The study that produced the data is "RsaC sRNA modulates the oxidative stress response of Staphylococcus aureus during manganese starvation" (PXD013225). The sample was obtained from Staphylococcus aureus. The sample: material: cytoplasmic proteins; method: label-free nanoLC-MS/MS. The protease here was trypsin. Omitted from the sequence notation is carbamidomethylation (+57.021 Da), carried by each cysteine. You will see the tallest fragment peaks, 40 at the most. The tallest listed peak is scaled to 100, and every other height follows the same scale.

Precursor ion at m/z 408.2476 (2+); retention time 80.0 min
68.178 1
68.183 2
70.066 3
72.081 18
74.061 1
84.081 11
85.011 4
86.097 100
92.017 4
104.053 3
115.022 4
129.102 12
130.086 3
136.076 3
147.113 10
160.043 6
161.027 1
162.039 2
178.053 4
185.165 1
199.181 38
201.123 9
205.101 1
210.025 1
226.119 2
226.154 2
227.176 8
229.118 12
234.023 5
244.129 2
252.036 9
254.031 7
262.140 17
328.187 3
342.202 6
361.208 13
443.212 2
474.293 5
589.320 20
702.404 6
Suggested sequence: LLDIVDK (0.99)
Calculated monoisotopic mass: 814.4800 Da
Mass error: +0.8 ppm
Bonds covered: 6 of 6
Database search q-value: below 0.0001
Identified fragments: 72.081 (V immonium) | 84.081 (K-NH3 immonium) | 86.097 (L/I immonium) | 129.102 (y1-H2O) | 130.086 (y1-NH3) | 147.113 (y1) | 199.181 (a2) | 201.123 (internal LD-CO) | 227.176 (b2) | 229.118 (internal LD) | 244.129 (y2-H2O) | 262.140 (y2) | 328.187 (internal DIV) | 342.202 (b3) | 361.208 (y3) | 443.212 (internal DIVD) | 474.293 (y4) | 589.320 (y5) | 702.404 (y6)